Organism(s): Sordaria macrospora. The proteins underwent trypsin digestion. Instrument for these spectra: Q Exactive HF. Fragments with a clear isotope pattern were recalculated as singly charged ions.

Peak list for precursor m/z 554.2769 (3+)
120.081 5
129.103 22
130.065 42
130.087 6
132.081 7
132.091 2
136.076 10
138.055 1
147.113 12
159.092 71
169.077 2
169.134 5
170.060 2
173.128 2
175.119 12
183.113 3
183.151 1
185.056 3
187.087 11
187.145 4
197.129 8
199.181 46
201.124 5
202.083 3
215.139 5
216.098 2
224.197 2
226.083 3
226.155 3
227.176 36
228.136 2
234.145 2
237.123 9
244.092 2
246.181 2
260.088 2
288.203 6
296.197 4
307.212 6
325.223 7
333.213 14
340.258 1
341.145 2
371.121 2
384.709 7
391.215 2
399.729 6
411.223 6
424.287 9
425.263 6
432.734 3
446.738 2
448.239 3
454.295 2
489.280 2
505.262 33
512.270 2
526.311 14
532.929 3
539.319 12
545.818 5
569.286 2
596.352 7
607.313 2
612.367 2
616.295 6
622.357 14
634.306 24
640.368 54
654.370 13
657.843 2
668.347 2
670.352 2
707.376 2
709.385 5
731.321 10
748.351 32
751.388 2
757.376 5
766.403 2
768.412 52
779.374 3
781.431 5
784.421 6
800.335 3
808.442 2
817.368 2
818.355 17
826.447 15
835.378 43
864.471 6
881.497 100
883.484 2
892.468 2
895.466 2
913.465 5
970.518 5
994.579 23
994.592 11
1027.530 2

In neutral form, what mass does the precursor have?
A neutral mass of 1659.809 Da follows from (m/z − 1.00728) × 3.

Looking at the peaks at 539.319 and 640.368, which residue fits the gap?
The spacing of 101.049 matches threonine (T), whose residue mass is 101.048.

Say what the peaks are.
y1-H2O 129.103; y1-NH3 130.087; y1 147.113; immonium W 159.092; internal PV-CO 169.134; internal PV 197.129; internal SN 202.083; internal NE-CO 216.098; internal NE-H2O 226.083; b2 226.155; internal NE 244.092; y2 246.181; internal GDS 260.088; internal PVV 296.197; b3-H2O 307.212; b3 325.223; y3 333.213; internal PVVD 411.223; b4 424.287; y4 448.239; y5 505.262; internal PVVDT 512.270; b5 539.319; y6-H2O 616.295; b6-H2O 622.357; y6 634.306; b6 640.368; y7-NH3 731.321; y7 748.351; b7-H2O 808.442; y8-H2O 817.368; y8-NH3 818.355; b7 826.447; y8 835.378; b8-H2O 895.466; b9 1027.530

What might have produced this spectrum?
KPVVDTWSNEGDSVK
Conf.: 99%